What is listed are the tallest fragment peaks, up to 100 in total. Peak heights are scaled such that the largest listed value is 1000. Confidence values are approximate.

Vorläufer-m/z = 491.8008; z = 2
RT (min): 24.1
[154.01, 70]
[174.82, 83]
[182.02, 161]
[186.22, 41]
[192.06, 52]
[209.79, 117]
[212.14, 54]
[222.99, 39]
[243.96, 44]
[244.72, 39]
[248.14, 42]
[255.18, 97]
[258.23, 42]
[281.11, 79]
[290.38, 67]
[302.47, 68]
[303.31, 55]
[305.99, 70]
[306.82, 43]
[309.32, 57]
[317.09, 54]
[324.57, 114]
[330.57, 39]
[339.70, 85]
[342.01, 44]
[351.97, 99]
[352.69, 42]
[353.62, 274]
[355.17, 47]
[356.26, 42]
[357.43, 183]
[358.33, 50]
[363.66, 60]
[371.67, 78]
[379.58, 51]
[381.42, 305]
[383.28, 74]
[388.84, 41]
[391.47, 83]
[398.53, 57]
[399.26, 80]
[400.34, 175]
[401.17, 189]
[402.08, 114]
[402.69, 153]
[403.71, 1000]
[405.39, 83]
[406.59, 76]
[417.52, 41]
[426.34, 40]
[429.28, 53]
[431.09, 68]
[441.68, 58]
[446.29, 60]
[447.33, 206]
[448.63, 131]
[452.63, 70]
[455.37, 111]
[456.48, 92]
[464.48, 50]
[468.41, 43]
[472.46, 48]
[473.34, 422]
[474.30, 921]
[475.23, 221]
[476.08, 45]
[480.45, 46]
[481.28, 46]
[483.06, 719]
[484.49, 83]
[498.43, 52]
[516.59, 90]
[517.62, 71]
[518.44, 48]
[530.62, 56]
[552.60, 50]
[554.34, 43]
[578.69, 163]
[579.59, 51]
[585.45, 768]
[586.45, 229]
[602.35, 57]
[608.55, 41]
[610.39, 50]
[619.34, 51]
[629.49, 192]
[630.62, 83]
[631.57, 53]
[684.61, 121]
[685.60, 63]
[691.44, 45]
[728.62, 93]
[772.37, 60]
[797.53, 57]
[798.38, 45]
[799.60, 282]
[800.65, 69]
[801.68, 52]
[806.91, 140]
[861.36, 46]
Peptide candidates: {"QGLVVELPK": "90%"}
Modified residues: none
Molecular formula: C45H79N11O13
Theoretical neutral mass: 981.5859 Da
Bonds covered: 4 of 8
From protein: Secreted protease (SLIV_23095, A0ABM5R507)
Protein positions: 430-438
Taxon: Streptomyces lividans
Order not fixed by the main ion series: Q1-G2, V5-E6, L7-K9
Assigned peaks: 585.45: y5; 483.06: prec-H2O++; 381.42: b4-NH3; 586.45: y5 isotope; 357.43: y3; 684.61: y6; 685.60: y6 isotope; 358.33: y3 isotope; 480.45: b5-NH3; 468.41: y4-H2O; 608.55: b6-H2O; 186.22: b2

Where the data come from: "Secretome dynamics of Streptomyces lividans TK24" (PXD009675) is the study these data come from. The sample originates from Streptomyces lividans TK24. Recorded for this sample: strain: TK24; material: culture supernatant (secretome); medium: minimal medium; time: late-log exponential phase; method: in-solution digestion. Digestion was done with trypsin. Ion dissociation was performed by CID. Fragment masses are of low resolution, good to about 0.5 m/z.